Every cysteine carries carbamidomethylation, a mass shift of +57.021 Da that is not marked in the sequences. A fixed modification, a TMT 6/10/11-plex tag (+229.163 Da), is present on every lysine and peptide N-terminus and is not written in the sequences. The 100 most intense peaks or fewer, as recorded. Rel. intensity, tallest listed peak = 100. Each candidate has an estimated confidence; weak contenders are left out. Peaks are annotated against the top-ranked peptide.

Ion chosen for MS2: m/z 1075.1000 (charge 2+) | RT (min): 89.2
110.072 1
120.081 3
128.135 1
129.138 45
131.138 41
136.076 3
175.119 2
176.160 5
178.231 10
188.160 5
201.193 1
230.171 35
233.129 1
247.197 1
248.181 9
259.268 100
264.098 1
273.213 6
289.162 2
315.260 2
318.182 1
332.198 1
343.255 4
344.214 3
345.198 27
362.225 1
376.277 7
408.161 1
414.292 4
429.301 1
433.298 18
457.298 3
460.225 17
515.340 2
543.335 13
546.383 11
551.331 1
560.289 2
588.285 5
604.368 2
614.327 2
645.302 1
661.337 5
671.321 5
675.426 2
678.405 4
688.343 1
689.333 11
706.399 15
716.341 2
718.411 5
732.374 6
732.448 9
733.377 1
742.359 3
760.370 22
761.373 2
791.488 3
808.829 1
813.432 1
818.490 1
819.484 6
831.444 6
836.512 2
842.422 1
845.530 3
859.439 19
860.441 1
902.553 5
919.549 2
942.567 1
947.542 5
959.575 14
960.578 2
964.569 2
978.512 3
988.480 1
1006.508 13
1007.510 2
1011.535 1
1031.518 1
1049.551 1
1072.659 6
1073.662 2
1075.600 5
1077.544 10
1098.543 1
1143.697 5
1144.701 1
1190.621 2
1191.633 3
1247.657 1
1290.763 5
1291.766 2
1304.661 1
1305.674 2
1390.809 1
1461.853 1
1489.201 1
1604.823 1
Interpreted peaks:
  120.081 immonium F
  128.135 reporter
  129.138 reporter
  131.138 reporter
  230.171 intact tag
  318.182 internal AVF
  332.198 internal FAL
  345.198 b1
  376.277 y1
  433.298 y2
  460.225 b2
  546.383 y3
  560.289 a3
  588.285 b3
  661.337 a4
  671.321 b4-H2O
  675.426 y4
  689.333 b4
  732.374 a5
  732.448 y5
  733.377 a5 M+1
  742.359 b5-H2O
  760.370 b5
  761.373 b5 M+1
  831.444 a6
  845.530 y6
  859.439 b6
  860.441 b6 M+1
  902.553 y7
  959.575 y8
  960.578 y8 M+1
  978.512 a7
  1006.508 b7
  1007.510 b7 M+1
  1049.551 a8
  1072.659 y9
  1073.662 y9 M+1
  1077.544 b8
  1143.697 y10
  1144.701 y10 M+1
  1190.621 b9
  1191.633 b9 M+1
  1247.657 b10
  1290.763 y11
  1291.766 y11 M+1
  1304.661 b11
Ranking:
1) N[Deamidated]DQTAVFALGGLGEIGK | 99%
Error: +1.0 ppm
Share of listed intensity explained: 60%
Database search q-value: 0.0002
Source protein: Ribonuclease J1 (rnjA, Q45493)
Protein positions: 6-22
Species: Bacillus subtilis
Measured neutral mass: 2148.185 Da
Order taken from the database: none

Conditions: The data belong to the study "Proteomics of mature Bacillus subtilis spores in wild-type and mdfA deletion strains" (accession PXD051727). The sample comes from Bacillus subtilis PY79. Recorded for this sample: strain: PY79; material: mature spores; extract: high pH reversed-phase peptide fraction; fraction: 4. The enzyme used for digestion was trypsin. Instrument: Orbitrap Fusion.